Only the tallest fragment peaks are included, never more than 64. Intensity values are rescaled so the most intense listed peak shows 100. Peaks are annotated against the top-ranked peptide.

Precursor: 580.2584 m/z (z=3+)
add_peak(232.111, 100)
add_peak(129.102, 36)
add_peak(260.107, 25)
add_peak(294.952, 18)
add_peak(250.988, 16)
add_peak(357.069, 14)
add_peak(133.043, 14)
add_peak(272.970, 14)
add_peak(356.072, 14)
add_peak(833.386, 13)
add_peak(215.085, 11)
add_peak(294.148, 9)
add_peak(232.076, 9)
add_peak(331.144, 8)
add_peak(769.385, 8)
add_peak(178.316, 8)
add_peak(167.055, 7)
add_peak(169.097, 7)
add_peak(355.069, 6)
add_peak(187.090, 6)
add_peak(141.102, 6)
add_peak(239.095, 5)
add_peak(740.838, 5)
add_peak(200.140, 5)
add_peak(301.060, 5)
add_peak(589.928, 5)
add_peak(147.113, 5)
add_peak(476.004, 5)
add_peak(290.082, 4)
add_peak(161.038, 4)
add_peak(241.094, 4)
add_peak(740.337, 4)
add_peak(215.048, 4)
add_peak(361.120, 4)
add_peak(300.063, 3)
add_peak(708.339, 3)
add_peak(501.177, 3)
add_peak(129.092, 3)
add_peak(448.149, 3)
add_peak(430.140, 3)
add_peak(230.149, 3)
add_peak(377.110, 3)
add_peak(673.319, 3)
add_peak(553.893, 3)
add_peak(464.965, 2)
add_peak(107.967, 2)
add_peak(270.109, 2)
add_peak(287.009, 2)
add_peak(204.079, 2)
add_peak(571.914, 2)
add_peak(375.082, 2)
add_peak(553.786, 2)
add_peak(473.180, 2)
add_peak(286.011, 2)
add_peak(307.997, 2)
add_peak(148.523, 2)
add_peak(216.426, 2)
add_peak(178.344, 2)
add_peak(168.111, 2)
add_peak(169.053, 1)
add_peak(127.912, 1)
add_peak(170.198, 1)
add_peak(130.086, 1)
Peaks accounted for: 147.113 y1 +K, 294.148 y2 +M(ox), 833.386 y8, 740.337 y14(2+), 260.107 b2 +C(cam)V, 331.144 b3 +A, 129.102 y1-H2O, 130.086 y1-NH3, 230.149 y2-CH4SO, 769.385 y8-CH4SO, 708.339 y14-CH4SO(2+), 133.043 a1, 232.111 a2, 361.120 internal AC(cam)E, 377.110 internal C(cam)ES, 448.149 internal AC(cam)ES, 740.838 y14(2+)+i
Proposed sequence: C(cam)VAC(cam)ESAKPGANAEM(ox)K (confidence 90%)
PTMs: carbamidomethylation on C1, carbamidomethylation on C4 and oxidation on M15
Formula: C68H115N21O26S3
Theoretical neutral mass: 1737.7484 Da
Precursor error: +2.8 ppm
Matched intensity: 52%
Bonds covered: 5 of 15
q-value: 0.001
Protein: Nuclear pore complex protein Nup153 (nup153.S, A0A1L8FSD4)
Residues the ladder does not order: C1-V2, C4-K8, P9-E14

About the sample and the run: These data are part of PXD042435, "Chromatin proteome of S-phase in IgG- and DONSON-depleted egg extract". Source species: Xenopus laevis. Experimental condition: material: egg extract replicating chromatin; fraction: band 04. Digest: trypsin. Instrument | Orbitrap Fusion Lumos.